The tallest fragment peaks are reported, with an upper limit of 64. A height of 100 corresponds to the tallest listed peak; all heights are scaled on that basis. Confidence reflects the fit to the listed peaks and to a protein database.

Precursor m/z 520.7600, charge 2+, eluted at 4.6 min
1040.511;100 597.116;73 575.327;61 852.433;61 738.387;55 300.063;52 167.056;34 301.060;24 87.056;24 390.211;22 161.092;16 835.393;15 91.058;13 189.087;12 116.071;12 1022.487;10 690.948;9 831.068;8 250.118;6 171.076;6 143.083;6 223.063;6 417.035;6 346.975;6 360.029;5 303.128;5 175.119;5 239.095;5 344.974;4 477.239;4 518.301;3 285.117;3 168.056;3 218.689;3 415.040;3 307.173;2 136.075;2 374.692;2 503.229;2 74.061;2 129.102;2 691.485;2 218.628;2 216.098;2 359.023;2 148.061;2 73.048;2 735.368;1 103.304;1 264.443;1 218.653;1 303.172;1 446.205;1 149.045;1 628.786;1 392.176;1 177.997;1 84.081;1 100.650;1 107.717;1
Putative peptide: STNYGKSQR (99%)
Modified residues: none
Share of listed intensity explained: 56%
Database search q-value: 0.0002
Peak annotations:
74.061 → immonium T
84.081 → immonium K-17
87.056 → immonium N
136.075 → immonium Y
161.092 → a2
171.076 → b2-18
175.119 → y1
189.087 → b2
285.117 → b3-18
303.128 → b3
303.172 → y2
390.211 → y3
477.239 → y8^2
518.301 → y4
575.327 → y5
738.387 → y6
835.393 → y7-17
852.433 → y7
1040.511 → precursor

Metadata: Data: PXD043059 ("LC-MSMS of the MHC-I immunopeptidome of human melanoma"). Species sampled: Homo sapiens. The study maps the MHC class I immunopeptidome of human melanoma to identify tumor antigens for immunotherapy. HLA class I-bound peptides were immunopurified and sequenced by LC-MS/MS, and the peptides were identified against sample-specific databases built from RNA-sequencing. The deposited runs come from several melanoma samples (cell lines or tumor tissues), each injected once or twice, with no treatment groups. Sample conditions: extract: MHC class I immunoprecipitated peptides. The workflow contained no protease digestion step. Acquired on orbitrap.